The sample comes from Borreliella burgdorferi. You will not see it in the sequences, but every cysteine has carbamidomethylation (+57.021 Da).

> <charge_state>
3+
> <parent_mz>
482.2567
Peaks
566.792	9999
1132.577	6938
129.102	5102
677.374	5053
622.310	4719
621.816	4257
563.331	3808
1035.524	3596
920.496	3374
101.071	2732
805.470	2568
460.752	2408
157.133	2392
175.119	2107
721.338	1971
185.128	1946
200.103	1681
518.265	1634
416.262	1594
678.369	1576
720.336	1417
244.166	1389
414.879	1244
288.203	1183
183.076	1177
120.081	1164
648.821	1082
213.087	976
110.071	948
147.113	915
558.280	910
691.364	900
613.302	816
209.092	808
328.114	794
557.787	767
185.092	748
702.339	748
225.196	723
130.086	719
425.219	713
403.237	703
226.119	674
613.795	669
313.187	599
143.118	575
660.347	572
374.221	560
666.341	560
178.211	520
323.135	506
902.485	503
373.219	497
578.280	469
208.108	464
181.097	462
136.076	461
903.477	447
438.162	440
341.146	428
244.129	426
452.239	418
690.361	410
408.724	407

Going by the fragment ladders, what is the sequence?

The precursor appears at m/z 482.2567 with charge 3+; its neutral mass is 1443.748 Da.

y series from the C-terminal end, starting value H2O + H+ (19.018):
y1 175.119: +156.101 = R
y2 288.203: +113.084 = L/I
y3 416.262: +128.059 = Q
y4 563.331: +147.069 = F
y5 677.374: +114.043 = N
y6 805.470: +128.096 = K
y7 920.496: +115.026 = tentatively D
y8 1035.524: +115.028 = D
y9 1132.577: +97.053 = P
Between the last y ion and the whole peptide (MH+): 312.18 = a gap, not read here

Stepping through the b ions from the N-terminus, beginning from a proton (1.007):
b2 185.128: +184.121 = a gap, perhaps A + L/I
b3 313.187: +128.059 = Q

Partial sequence: [184.121]QPD[115.026]KNFQLR. L is written for L/I.

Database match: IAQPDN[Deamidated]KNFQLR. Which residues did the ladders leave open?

184.121 = IA (calculated 184.121)
115.026 = N[Deamidated] (calculated 115.027)
The whole peptide comes to 1443.747 Da, against 1443.748 measured.

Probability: 98%
Fragment assignments:
- 566.792: y9++
- 1132.577: y9
- 677.374: y5
- 622.310: y10-NH3++
- 621.816: y10-H2O++
- 563.331: y4
- 1035.524: y8
- 920.496: y7
- 101.071: imm Q
- 805.470: y6
- 460.752: y7++
- 157.133: a2
- 175.119: y1
- 185.128: b2
- 200.103: int AQ
- 518.265: y8++
- 416.262: y3
- 678.369: y5 isotope
- 288.203: y2
- 120.081: imm F
- 213.087: int PD
- 558.280: y9-NH3++
- 328.114: int PDN[Deamidated]
- 557.787: y9-H2O++
- 185.092: int PD-CO
- 403.237: y6++
- 226.119: int QP
- 313.187: b3
- 660.347: y5-NH3
- 666.341: y11++
- 903.477: y7-NH3
- 341.146: int QPD
- 244.129: int N[Deamidated]K
- 452.239: y7-NH3++